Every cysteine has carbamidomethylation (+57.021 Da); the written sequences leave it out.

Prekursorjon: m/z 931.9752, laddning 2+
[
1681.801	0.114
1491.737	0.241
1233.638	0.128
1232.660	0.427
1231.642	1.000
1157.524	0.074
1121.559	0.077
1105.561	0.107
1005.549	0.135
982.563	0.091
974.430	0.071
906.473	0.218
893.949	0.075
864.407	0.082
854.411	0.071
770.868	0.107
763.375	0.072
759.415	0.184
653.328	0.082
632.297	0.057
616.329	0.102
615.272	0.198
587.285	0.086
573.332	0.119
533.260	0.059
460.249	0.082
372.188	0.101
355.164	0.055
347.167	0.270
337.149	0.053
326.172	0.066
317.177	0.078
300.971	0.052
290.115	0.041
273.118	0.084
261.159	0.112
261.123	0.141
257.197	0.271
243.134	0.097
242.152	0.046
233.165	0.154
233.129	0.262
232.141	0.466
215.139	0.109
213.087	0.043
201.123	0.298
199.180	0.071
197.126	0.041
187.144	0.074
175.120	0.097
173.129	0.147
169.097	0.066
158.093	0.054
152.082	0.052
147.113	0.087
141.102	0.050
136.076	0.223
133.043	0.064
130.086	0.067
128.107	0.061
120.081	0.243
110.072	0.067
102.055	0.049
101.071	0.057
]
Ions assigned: 102.055: immonium E; 120.081: immonium F; 136.076: immonium Y; 158.093: y1-NH3; 173.129: a2; 175.120: y1; 201.123: b2; 232.141: y2; 233.129: internal PY-CO; 261.123: internal PY; 273.118: internal TGN; 326.172: internal PEV; 347.167: y3; 355.164: b4-NH3; 372.188: b4; 460.249: y4; 573.332: y5; 615.272: b6-NH3; 616.329: y10²⁺; 632.297: b6; 759.415: y6; 906.473: y7; 1005.549: y8; 1231.642: y10; 1491.737: y12
Proposed peptide: VTGNPYPEVFWLIN(+0.98)GR
How sure: confident, 99%
PTMs: deamidation on N14
Calculated monoisotopic mass: 1861.9363 Da
Precursor error: -0.2 ppm
Explained intensity: 58%
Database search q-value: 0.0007

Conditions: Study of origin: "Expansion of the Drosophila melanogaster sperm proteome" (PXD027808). Sample organism: Drosophila melanogaster. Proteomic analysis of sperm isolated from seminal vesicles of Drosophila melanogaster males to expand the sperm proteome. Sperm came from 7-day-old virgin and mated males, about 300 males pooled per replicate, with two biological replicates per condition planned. Experimental condition: strain: w1118; material: sperm from seminal vesicles; time: 7 days old; medium: cornmeal medium. Enzyme used for proteolysis: trypsin. The measurements were made on Q Exactive.